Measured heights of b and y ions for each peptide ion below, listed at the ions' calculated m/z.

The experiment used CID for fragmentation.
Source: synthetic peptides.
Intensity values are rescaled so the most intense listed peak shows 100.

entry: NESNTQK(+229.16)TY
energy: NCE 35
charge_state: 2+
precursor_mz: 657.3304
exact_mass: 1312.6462
mz: [244.093,283.129,331.125,435.250,445.168,492.272,516.270,535.788,546.215,566.793,600.309,640.387,674.274,768.445,869.493,983.536,1031.532,1070.568]
I: [18,15,5,1,9,2,45,18,28,66,10,100,9,29,23,20,17,33]
assignment: ["b2","y2","b3","y5++","b4","y6++","b7++","y7++","b5","b8++","y8++","y3","b6","y4","y5","y6","b7","y7"]

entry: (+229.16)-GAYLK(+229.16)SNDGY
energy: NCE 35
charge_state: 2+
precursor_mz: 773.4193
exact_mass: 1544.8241
mz: [287.192,358.229,496.321,521.292,539.837,596.858,634.376,654.372,682.882,912.462,1025.547,1078.666,1188.610]
I: [1,2,5,3,2,6,2,100,6,2,2,1,2]
assignment: ["b1","b2","b5++","b3","b6++","b7++","b4","b8++","b9++","y6","y7","b6","y8"]

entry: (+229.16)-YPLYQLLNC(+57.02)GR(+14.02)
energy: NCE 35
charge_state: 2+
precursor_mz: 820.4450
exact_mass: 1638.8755
mz: [393.234,406.187,490.286,520.230,575.805,603.370,624.332,633.314,746.398,766.434,874.456,894.492,1007.576,1037.520,1120.660,1150.604,1234.703,1247.656,1394.734,1451.755]
I: [45,1,4,4,4,12,9,7,9,15,9,12,8,10,7,4,4,100,1,5]
assignment: ["b1","y3","b2","y4","y9++","b3","y10++","y5","y6","b4","y7","b5","b6","y8","b7","y9","b8","y10","b9","b10"]

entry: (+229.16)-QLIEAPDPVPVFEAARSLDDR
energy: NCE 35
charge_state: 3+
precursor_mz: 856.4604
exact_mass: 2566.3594
mz: [290.146,358.229,471.313,584.397,605.289,688.352,713.440,784.477,786.412,832.427,843.926,892.452,927.971,982.046,992.492,996.556,1049.034,1082.104,1105.576,1139.618,1192.677,1197.131]
I: [15,4,4,6,1,4,11,12,96,3,2,6,10,1,6,44,7,1,8,100,4,10]
assignment: ["y2","b1","b2","b3","y5","y12++","b4","b5","y14++","y7","y15++","y16++","y17++","b16++","y18++","b7","y19++","b18++","y20++","b19++","b9","b20++"]

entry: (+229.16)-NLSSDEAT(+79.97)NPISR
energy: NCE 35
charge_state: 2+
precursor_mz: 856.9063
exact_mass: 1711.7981
mz: [262.151,344.213,375.235,457.297,472.288,544.329,585.245,586.331,631.361,685.303,746.388,767.345,838.382,875.431,946.468,967.424,1082.451,1127.482,1169.483,1241.525,1256.516,1338.578,1369.599,1451.662,1538.694]
I: [1,8,1,9,44,6,3,79,5,4,68,3,100,19,8,8,2,2,4,9,4,1,3,2,1]
assignment: ["y2","b1","y3","b2","y4","b3","y10++","y5","b4","y12++","b5","y6","y7","b6","b7","y8","y9","b8","y10","b9","y11","b10","y12","b11","b12"]

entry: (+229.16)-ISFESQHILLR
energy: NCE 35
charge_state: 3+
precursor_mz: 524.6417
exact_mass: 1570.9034
mz: [175.119,201.147,257.689,288.203,326.219,343.254,390.248,401.287,430.286,433.764,498.285,514.371,529.777,571.819,577.355,586.319,615.336,642.861,651.430,699.403,706.397,779.489,793.429,866.521,921.488,995.563]
I: [21,2,1,16,52,10,3,72,15,49,18,100,34,3,34,54,8,31,71,33,63,7,15,8,48,1]
assignment: ["y1","y3++","y4++","y2","y5++","b1","y6++","y3","b2","y7++","y8++","y4","b7++","y9++","b3","b8++","y10++","b9++","y5","b10++","b4","y6","b5","y7","b6","y8"]

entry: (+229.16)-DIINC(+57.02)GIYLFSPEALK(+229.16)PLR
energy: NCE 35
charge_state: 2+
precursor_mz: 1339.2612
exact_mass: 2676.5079
mz: [385.256,458.281,571.365,685.408,742.514,750.461,831.993,845.439,855.598,902.460,917.045,926.635,997.061,1015.544,1054.082,1055.677,1110.624,1147.137,1152.730,1167.166,1178.608,1195.663,1239.762,1252.205,1291.692,1386.831,1438.760,1499.915,1525.792,1662.978,1751.888,1776.062,1822.925,1833.084,1936.009,1993.114]
I: [4,18,22,20,11,1,2,19,12,46,2,47,7,69,10,4,6,13,84,23,66,2,100,7,51,77,37,55,22,82,9,10,3,29,4,18]
assignment: ["y3","b2","b3","b4","y4","y11++","y12++","b5","y5","b6","y14++","y6","y15++","b7","y16++","y7","y17++","b16++","y8","y18++","b8","b17++","y9","b18++","b9","y10","b10","y11","b11","y12","b13","y13","b14","y14","b15","y15"]